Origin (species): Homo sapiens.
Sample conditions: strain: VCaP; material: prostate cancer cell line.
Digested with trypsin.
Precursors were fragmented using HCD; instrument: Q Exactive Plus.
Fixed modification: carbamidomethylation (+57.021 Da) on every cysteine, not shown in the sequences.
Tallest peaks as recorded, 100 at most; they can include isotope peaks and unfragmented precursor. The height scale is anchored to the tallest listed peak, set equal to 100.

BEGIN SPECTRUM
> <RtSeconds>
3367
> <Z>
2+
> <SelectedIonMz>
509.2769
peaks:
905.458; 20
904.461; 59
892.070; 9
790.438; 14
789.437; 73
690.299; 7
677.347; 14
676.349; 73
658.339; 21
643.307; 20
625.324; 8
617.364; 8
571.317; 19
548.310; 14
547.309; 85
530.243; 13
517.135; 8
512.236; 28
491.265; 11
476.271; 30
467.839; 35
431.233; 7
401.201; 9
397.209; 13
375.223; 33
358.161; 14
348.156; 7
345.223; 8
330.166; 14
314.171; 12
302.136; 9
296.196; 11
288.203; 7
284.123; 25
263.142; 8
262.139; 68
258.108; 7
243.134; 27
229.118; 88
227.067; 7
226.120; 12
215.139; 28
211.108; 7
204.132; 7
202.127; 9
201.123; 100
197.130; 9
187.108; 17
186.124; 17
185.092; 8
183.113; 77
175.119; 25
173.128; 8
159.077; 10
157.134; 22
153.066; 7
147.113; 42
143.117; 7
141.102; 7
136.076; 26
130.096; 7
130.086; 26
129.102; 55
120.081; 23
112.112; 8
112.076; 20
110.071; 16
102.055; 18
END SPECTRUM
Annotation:
201.123,a2
229.118,b2
547.309,y5
676.349,y6
789.437,y7
262.139,y2
904.461,y8
129.102,y1-H2O
147.113,y1
375.223,y3
476.271,y4
215.139,int(TI)
243.134,int(LE)
130.086,y1-NH3
284.123,int(EAT-H2O)
658.339,y6-H2O
905.458,y8 iso1
102.055,imm. E
358.161,int(DLE)
790.438,y7 iso1
548.310,y5 iso1
677.347,y6 iso1
330.166,y6-NH3^2
314.171,int(LEA)
202.127,a2 iso1
401.201,int(ATID)
197.130,int(TI-H2O)
302.136,int(EAT)
625.324,b6-H2O
263.142,y2 iso1
211.108,b2-H2O
Interpretation: LDLEATIDK
Estimated confidence: 0.99
Other candidates: n/a
Modifications: none; Calculated mass: 1016.5390 Da; Precursor mass error: +0.3 ppm; Explained intensity: 65%; Backbone bonds with an ion: 8 of 8; From protein: Serine/threonine-protein kinase ATR (ATR, Q13535); Location: 557-565; Organism: Homo sapiens; Neutral mass: 1016.539 Da; Order taken from the database: none